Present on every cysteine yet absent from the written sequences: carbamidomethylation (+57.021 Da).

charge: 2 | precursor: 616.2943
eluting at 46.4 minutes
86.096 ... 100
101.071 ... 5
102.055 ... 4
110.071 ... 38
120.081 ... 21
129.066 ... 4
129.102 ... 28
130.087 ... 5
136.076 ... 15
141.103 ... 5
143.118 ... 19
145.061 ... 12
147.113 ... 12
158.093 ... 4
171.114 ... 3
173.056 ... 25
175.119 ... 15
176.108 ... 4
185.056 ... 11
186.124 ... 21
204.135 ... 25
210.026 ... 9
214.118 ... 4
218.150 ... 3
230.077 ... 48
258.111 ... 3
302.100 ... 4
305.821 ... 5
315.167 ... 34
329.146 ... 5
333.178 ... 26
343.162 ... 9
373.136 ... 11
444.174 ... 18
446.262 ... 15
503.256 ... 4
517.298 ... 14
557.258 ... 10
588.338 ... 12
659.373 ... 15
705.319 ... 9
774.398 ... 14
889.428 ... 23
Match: DGGIDDAAAIEGK
Chance of being right: 99%
Modifications: none
Calculated monoisotopic mass: 1230.5728 Da
Precursor mass error: +1.0 ppm
Explained intensity: 73%
Cleavages seen: 11 of 12
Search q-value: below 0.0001
Species: Toxoplasma gondii
Precursor neutral mass: 1230.574 Da
Order not fixed by the main ion series: D1-G2
Ion assignments: imm. L/I = 86.096 | imm. E = 102.055 | y1-H2O = 129.102 | y1-NH3 = 130.087 | int. GI-CO = 143.118 | a2 = 145.061 | y1 = 147.113 | int. GI = 171.114 | b2 = 173.056 | y2-H2O = 186.124 | y2 = 204.135 | int. AAA = 214.118 | b3 = 230.077 | int. DAA = 258.111 | int. DDA = 302.100 | y3-H2O = 315.167 | int. DAAA = 329.146 | y3 = 333.178 | b4 = 343.162 | int. DDAA = 373.136 | y4 = 446.262 | y5 = 517.298 | y6 = 588.338 | y7 = 659.373 | y8 = 774.398 | y9 = 889.428

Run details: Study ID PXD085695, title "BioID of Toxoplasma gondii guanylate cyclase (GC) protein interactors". Sampled organism(s): Toxoplasma gondii RH. The digesting enzyme was trypsin. Acquisition instrument: Q Exactive.